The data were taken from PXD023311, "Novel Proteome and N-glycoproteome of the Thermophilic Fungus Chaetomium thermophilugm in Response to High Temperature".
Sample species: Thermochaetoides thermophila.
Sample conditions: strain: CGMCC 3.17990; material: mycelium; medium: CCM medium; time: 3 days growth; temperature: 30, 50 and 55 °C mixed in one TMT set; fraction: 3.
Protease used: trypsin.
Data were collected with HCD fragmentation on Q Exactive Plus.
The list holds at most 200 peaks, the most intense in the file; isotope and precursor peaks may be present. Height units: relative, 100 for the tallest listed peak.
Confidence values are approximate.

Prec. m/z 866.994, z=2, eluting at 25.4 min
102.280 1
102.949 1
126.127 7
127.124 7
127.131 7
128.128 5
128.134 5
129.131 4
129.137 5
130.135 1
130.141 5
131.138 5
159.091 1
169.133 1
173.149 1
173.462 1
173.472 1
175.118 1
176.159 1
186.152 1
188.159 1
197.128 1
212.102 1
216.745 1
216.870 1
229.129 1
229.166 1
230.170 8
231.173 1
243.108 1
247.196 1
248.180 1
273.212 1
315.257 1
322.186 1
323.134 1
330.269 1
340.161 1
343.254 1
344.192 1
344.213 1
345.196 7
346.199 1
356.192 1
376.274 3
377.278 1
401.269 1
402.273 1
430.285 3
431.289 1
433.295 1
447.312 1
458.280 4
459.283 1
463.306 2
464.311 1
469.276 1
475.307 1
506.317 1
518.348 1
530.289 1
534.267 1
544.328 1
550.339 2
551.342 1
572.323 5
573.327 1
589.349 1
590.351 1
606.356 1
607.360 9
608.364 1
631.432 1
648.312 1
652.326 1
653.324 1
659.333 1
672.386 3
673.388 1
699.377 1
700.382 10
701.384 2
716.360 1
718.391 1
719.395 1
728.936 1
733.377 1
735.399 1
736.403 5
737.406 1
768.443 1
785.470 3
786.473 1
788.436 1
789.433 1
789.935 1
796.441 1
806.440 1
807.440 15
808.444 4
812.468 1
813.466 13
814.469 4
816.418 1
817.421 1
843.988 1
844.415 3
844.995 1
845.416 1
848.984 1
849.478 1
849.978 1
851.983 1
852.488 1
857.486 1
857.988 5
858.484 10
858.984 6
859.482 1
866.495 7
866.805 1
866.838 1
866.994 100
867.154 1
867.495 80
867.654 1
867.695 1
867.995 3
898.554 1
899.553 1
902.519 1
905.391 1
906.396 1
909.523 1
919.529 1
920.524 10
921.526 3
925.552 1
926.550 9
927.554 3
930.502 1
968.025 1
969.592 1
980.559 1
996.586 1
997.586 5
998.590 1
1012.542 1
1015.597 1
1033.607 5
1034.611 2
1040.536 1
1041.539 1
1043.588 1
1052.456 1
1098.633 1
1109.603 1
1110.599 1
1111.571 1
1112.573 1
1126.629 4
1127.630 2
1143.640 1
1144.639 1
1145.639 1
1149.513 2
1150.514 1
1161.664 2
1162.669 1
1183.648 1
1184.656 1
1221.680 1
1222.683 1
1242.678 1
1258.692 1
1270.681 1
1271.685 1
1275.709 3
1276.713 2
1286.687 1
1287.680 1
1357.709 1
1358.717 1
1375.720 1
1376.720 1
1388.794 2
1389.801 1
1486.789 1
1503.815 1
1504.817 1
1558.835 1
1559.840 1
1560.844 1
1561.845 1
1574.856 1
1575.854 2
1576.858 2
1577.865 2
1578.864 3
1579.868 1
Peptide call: (tmt)-DINQLIAEGSSK(tmt)
Confidence in the match: secure
Other possibilities: n/a
Modifications: a TMT 6/10/11-plex tag on the N-terminus and a TMT 6/10/11-plex tag on K12; Calculated monoisotopic mass: 1731.9773 Da; Backbone bonds with an ion: 11 of 11; From protein: 60S acidic ribosomal protein P2-like protein (CTHT_0009060, G0S079); Residues: 50-61; Protein's organism: Chaetomium thermophilum; Residues the ladder does not order: none
Annotated peaks: 126.127 reporter; 127.124 reporter; 127.131 reporter; 128.128 reporter; 128.134 reporter; 129.131 reporter; 129.137 reporter; 130.135 reporter; 130.141 reporter; 131.138 reporter; 230.170 tag ion; 231.173 tag ion isotope; 243.108 internal-NQ; 345.196 b1; 346.199 b1 isotope; 356.192 internal-INQ; 376.274 y1; 377.278 y1 isotope; 430.285 a2; 431.289 a2 isotope; 458.280 b2; 459.283 b2 isotope; 463.306 y2; 464.311 y2 isotope; 469.276 internal-INQL; 544.328 a3; 550.339 y3; 551.342 y3 isotope; 572.323 b3; 573.327 b3 isotope; 589.349 y4-H2O; 590.351 y4-H2O isotope; 607.360 y4; 608.364 y4 isotope; 672.386 a4; 673.388 a4 isotope; 700.382 b4; 701.384 b4 isotope; 718.391 y5-H2O; 719.395 y5-H2O isotope; 736.403 y5; 737.406 y5 isotope; 785.470 a5; 786.473 a5 isotope; 789.433 y6-H2O; 796.441 b5-NH3; 807.440 y6; 808.444 y6 isotope; 813.466 b5; 814.469 b5 isotope; 857.988 precursor-H2O^2; 858.484 precursor-NH3^2; 858.984 precursor-NH3^2 isotope; 859.482 precursor-NH3^2 2nd isotope; 866.994 precursor^2; 867.495 precursor^2 isotope; 867.995 precursor^2 2nd isotope; 898.554 a6; 899.553 a6 isotope; 902.519 y7-H2O; 909.523 b6-NH3; 920.524 y7; 921.526 y7 isotope; 926.550 b6; 927.554 b6 isotope; 969.592 a7; 980.559 b7-NH3; 997.586 b7; 998.590 b7 isotope; 1015.597 y8-H2O; 1033.607 y8; 1034.611 y8 isotope; 1098.633 a8; 1109.603 b8-NH3; 1110.599 b8-NH3 isotope; 1126.629 b8; 1127.630 b8 isotope; 1144.639 y9-NH3; 1145.639 y9-NH3 isotope; 1161.664 y9; 1162.669 y9 isotope; 1183.648 b9; 1184.656 b9 isotope; 1258.692 y10-NH3; 1270.681 b10; 1271.685 b10 isotope; 1275.709 y10; 1276.713 y10 isotope; 1357.709 b11; 1358.717 b11 isotope; 1388.794 y11; 1389.801 y11 isotope
Further peaks fit a co-eluting peptide: (tmt)-NWEGQPVAPNQPFPC(cam)NPDFR (3+, m/z 867.08): 175.118 y1; 322.186 y2; 530.289 b2; 534.267 y4; 648.312 y5; 659.333 b3; 716.360 b4; 844.415 b5; 905.391 y7; 1040.536 b7; 1052.456 y8; 1111.571 b8; 1149.513 y9